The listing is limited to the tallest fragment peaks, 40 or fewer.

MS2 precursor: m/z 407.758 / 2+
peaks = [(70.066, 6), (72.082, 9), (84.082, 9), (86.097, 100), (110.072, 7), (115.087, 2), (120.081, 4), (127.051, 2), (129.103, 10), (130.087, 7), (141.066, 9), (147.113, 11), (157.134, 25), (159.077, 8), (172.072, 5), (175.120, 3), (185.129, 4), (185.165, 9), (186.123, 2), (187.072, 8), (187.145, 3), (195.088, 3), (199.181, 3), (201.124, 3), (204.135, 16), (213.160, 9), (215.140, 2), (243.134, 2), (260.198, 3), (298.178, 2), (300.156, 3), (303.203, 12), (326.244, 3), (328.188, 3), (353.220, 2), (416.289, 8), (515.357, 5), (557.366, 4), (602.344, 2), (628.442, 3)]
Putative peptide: ADLVIVGK
Confidence: near certain, 99%
PTMs: none
Calculated monoisotopic mass: 813.4960 Da
Source protein: Electron transfer flavoprotein subunit beta (HERILL_LOCUS7831, A0A7R8YUN7)
Residues: 115-122
Residues whose order the peaks leave open: A1-D2
Annotation: 72.08: imm(V), 84.08: imm(K-17), 86.10: imm(L/I), 129.10: y_1-18, 130.09: y_1-17, 147.11: y_1, 159.08: a_2, 185.17: internal LV-28, 186.12: y_2-18, 187.07: b_2, 204.14: y_2, 213.16: internal LV, 300.16: b_3, 303.20: y_3, 326.24: internal LVI, 328.19: internal DLV, 416.29: y_4, 515.36: y_5, 628.44: y_6

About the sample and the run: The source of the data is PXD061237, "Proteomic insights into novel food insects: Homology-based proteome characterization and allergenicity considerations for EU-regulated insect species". Conditions of this sample: material: dried whole insect powder. Proteolysis: trypsin. The mass spectrometer was Q Exactive HF.